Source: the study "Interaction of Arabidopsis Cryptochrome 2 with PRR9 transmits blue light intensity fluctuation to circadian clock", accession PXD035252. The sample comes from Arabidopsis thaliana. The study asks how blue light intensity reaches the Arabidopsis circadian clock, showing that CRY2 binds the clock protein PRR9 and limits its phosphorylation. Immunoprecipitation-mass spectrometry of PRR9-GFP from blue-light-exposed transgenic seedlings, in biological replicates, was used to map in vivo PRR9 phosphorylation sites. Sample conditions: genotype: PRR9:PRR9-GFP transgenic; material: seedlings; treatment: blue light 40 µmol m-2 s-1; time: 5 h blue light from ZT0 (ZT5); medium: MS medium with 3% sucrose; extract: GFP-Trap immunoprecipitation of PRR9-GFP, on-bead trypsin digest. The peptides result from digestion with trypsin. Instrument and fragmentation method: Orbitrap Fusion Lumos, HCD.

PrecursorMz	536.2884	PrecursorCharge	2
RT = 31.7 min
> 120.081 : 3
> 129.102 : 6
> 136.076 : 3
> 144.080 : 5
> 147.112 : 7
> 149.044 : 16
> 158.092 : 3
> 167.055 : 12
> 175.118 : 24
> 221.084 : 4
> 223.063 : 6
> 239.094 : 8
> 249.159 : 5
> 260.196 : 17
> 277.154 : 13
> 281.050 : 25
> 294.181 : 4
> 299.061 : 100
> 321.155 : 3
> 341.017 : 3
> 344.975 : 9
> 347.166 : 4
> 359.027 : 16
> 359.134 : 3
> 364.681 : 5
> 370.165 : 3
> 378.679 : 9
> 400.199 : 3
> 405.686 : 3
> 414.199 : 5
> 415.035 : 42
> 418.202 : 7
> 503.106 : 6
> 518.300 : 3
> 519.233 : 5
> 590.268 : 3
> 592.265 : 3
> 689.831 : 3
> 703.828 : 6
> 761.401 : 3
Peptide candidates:
1) NPVHNGHALL	0.55
Precursor neutral mass: 1070.562 Da
Ion assignments:
> 120.081 : 3 = ?
> 129.102 : 6 = ?
> 136.076 : 3 = ?
> 144.080 : 5 = ?
> 147.112 : 7 = ?
> 149.044 : 16 = ?
> 158.092 : 3 = ?
> 167.055 : 12 = ?
> 175.118 : 24 = ?
> 221.084 : 4 = ?
> 223.063 : 6 = ?
> 239.094 : 8 = ?
> 249.159 : 5 = ?
> 260.196 : 17 = ?
> 277.154 : 13 = ?
> 281.050 : 25 = ?
> 294.181 : 4 = ?
> 299.061 : 100 = ?
> 321.155 : 3 = ?
> 341.017 : 3 = ?
> 344.975 : 9 = ?
> 347.166 : 4 = ?
> 359.027 : 16 = ?
> 359.134 : 3 = ?
> 364.681 : 5 = ?
> 370.165 : 3 = b7-NH3++
> 378.679 : 9 = b7++
> 400.199 : 3 = ?
> 405.686 : 3 = b8-NH3++
> 414.199 : 5 = b8++
> 415.035 : 42 = ?
> 418.202 : 7 = ?
> 503.106 : 6 = ?
> 518.300 : 3 = ?
> 519.233 : 5 = ?
> 590.268 : 3 = ?
> 592.265 : 3 = ?
> 689.831 : 3 = ?
> 703.828 : 6 = ?
> 761.401 : 3 = y7